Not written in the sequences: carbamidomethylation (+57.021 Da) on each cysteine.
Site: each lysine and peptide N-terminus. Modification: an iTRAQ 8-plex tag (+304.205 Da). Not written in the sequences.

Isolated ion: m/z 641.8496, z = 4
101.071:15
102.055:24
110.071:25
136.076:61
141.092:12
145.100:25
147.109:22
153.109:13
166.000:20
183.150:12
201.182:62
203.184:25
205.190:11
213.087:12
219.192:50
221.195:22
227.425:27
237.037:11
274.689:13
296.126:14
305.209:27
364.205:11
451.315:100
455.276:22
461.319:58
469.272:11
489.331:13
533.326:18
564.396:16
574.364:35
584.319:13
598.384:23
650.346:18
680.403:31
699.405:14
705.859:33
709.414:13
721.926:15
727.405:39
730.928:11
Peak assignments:
- imm. Q, 101.071
- imm. E, 102.055
- imm. H, 110.071
- imm. Y, 136.076
- b(4)^2, 364.205
- y(1), 451.315
- b(6)^2, 469.272
- b(2), 533.326
- y(2), 564.396
- b(8)^2, 584.319
- a(4), 699.405
- b(10)^2, 705.859
- b(4), 727.405
Sequences that fit: {"LN(deam)GHPITEDQYLENALK": 0.85}
PTMs: deamidation on N2
Elemental formula: C100[13C]14H182N28[15N]2O36
Theoretical neutral mass: 2563.3743 Da
Cleavages seen: 7 of 16
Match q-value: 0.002
Protein: GB1/RHD3-type G domain-containing protein (LOC108633177, A0A452E2Q8)
Protein positions: 189-205
Measured neutral mass: 2563.369 Da

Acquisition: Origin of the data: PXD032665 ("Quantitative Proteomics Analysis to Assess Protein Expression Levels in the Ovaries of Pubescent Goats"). Species: Capra hircus. The sample: strain: Anhui white goat; material: ovary; itraq mix: prepubertal and pubertal ovaries. Enzyme: trypsin. Acquisition was done on Q Exactive HF.